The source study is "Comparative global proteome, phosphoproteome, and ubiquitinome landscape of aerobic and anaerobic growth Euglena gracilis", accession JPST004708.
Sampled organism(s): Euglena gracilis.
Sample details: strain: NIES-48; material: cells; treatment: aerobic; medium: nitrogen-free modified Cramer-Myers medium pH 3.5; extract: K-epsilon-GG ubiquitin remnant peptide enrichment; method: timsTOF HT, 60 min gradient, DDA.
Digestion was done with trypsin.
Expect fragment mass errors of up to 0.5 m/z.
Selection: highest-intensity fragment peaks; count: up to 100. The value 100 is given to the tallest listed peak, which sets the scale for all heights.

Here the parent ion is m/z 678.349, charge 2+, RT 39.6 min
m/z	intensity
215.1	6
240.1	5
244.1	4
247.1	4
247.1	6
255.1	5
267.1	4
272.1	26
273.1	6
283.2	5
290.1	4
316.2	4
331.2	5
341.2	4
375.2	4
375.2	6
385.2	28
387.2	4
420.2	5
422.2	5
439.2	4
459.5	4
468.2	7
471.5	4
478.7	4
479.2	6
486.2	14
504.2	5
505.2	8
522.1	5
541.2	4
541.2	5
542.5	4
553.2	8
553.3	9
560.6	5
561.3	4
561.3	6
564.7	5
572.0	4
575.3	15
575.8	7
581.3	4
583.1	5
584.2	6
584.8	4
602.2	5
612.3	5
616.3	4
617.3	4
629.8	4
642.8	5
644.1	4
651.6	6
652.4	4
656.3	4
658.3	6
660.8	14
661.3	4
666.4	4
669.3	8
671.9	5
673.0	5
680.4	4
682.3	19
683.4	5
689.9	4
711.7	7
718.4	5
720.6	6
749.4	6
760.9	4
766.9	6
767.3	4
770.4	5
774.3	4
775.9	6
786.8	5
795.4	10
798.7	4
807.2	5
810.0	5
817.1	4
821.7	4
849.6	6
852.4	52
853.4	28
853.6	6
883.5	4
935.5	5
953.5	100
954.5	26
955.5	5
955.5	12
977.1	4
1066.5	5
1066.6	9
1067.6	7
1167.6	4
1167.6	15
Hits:
  STTITGLEMFQK	almost certain
Theoretical neutral mass: 1354.6803 Da
Cleavages seen: 8 of 11
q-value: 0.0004
Measured neutral mass: 1354.683 Da
Stretches of unproven order: S1-T2, F10-K12
Identified fragments: b3-H2O at 272.1, b3 at 290.1, a4 at 375.2, b4-H2O at 385.2, y3 at 422.2, b5-H2O at 486.2, b5 at 504.2, y4 at 553.3, b6 at 561.3, y10-H2O²⁺ at 575.3, b7-H2O at 656.3, precursor-H2O²⁺ at 669.3, y5 at 682.3, y5 isotope at 683.4, y6 at 795.4, y7 at 852.4, y7 isotope at 853.4, y8-H2O at 935.5, y8 at 953.5, y8 isotope at 954.5, y9 at 1066.6, y9 isotope at 1067.6, y10 at 1167.6